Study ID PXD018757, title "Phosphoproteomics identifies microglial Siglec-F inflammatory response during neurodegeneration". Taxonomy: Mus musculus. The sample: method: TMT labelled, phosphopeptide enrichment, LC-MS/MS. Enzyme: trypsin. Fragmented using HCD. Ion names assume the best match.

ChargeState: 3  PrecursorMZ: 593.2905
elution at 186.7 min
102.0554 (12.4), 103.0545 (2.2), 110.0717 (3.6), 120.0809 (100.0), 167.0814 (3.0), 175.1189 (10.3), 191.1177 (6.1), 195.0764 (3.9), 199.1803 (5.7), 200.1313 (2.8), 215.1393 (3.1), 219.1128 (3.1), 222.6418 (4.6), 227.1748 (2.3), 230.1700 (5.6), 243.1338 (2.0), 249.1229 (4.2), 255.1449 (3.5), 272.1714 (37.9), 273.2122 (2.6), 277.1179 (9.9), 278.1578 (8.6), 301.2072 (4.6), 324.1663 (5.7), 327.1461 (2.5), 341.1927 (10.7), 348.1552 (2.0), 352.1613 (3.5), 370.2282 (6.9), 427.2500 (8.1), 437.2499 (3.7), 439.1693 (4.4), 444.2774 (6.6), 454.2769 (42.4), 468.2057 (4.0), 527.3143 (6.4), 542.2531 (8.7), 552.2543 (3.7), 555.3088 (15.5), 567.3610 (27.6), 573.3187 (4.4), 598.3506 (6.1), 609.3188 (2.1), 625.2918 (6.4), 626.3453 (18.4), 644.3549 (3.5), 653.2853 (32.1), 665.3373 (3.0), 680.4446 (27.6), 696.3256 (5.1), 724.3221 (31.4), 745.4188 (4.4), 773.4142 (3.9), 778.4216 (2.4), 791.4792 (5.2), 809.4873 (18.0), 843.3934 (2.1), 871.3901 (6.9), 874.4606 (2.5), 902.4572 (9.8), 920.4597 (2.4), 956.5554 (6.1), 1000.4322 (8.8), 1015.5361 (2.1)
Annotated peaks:
y1 +R 175.1189
y2 +P 272.1714
y3 +S(ph) 439.1693
y4 +L 552.2543
y5 +I 665.3373
y6 +L 778.4216
b1 +(tmt)-A 301.2072
b2 +S(ph) 468.2057
b4 +GQ 653.2853
b5 +A 724.3221
b6 +F 871.3901
b7 +E 1000.4322
y2-NH3 255.1449
y3-H3PO4 341.1927
y4-H3PO4 454.2769
y5-H3PO4 567.3610
y5-H2O++ 324.1663
y6-H3PO4 680.4446
y7-H3PO4 809.4873
y8-H3PO4 956.5554
b2-H3PO4 370.2282
b3-H3PO4 427.2500
b4-H3PO4 555.3088
b5-H3PO4 626.3453
b6-H3PO4 773.4142
b7-H3PO4 902.4572
b8-H3PO4 1015.5361
a1 273.2122
a4 625.2918
a5 696.3256
a6 843.3934
AF-CO internal 191.1177
LI-CO internal 199.1803
EL-CO internal 215.1393
AF internal 219.1128
LI internal 227.1748
EL internal 243.1338
FE-CO internal 249.1229
FE internal 277.1179
AFE internal 348.1552
immonium E 102.0554
immonium F 120.0809
intact tag 230.1700
Matches:
1. (tmt)-AS(ph)GQAFELILS(ph)PR, confident, 99%
Backbone bonds with an ion: 11 of 12
Protein: Stathmin (Stmn1, P54227)
Position in protein: 15-27
Observed mass: 1776.850 Da